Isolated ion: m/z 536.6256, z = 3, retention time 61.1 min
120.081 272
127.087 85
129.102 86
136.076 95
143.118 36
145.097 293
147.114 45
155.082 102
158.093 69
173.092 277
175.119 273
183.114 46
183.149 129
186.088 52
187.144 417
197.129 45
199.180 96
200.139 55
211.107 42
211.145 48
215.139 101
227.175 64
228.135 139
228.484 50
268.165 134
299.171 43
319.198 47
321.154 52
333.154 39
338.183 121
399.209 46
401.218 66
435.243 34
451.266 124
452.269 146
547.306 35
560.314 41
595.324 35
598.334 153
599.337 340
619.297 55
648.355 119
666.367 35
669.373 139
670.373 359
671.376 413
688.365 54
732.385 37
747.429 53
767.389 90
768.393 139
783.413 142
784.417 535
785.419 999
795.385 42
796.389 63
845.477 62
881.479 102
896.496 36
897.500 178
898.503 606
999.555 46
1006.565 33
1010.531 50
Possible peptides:
#1 GKETLQGFVTDITAK (prob. 90%)
Mods: none
Backbone bonds with an ion: 5 of 14
Source protein: Structure-specific endonuclease subunit EME1 (EME1, Q96AY2)
Taxon: Homo sapiens
Identified fragments: y1 147.114; y3 319.198; y5 547.306; y6 648.355; y7 747.429; y1-H2O 129.102; y2-H2O 200.139; immonium F 120.081

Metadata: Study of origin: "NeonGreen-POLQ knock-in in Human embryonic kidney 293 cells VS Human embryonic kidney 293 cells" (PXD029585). Sample species: Homo sapiens. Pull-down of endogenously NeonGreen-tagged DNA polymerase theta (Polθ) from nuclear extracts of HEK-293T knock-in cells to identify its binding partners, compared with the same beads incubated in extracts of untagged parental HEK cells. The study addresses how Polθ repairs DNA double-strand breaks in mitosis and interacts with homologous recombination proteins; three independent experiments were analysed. Conditions of this sample: strain: HEK-293T; material: nuclear extract; extract: mNeonGreen-Trap immunoprecipitation. Digest: trypsin. Instrument: Orbitrap Exploris 480, HCD.